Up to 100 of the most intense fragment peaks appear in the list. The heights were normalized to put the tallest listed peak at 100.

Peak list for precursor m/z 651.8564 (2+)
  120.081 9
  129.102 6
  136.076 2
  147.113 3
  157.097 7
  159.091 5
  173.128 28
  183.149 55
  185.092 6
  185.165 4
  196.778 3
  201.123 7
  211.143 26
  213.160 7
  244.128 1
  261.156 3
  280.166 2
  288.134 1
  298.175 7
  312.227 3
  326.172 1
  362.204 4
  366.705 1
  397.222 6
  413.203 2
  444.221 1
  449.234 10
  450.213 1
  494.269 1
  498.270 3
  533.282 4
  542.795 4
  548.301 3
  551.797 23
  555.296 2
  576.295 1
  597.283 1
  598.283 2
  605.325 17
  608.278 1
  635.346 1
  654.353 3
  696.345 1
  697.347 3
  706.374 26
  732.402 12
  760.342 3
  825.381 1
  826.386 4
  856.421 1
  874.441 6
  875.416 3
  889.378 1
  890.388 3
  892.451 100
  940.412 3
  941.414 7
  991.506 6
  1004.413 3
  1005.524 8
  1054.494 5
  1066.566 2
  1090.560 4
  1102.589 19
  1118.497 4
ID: SLPIWTGVSTNK, 0.99
PTMs: none
Chemical formula: C59H95N15O18
Calculated mass: 1301.6980 Da
Matched intensity: 76%
Bonds covered: 10 of 11
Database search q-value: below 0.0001
From protein: Ribosome maturation protein SDO1 (SMACR_01910, A0A8S8ZYL1)
Location: 181-192
Neutral mass: 1301.698 Da
Fragment assignments: y1 = 147.113 | y2 = 261.156 | y3 = 362.204 | y4 = 449.234 | y5 = 548.301 | y6 = 605.325 | y7 = 706.374 | y8 = 892.451 | y10 = 1102.589 | y10++ = 551.797 | b2 = 201.123 | b3 = 298.175 | y1-H2O = 129.102 | y2-NH3 = 244.128 | y8-H2O = 874.441 | y8-NH3 = 875.416 | y9-H2O++ = 494.269 | y10-H2O++ = 542.795 | b3-H2O = 280.166 | a2 = 173.128 | internal GV = 157.097 | internal LP-CO = 183.149 | internal LP = 211.143 | internal WT = 288.134 | internal PIW = 397.222 | internal WTGV = 444.221 | internal PIWT = 498.270 | internal PIWTG = 555.296 | Imm-W = 159.091

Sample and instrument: The sample is from Sordaria macrospora. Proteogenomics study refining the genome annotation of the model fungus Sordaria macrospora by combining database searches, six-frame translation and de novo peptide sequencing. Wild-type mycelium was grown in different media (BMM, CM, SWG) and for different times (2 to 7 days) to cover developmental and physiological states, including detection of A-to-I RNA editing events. The sample was digested using trypsin.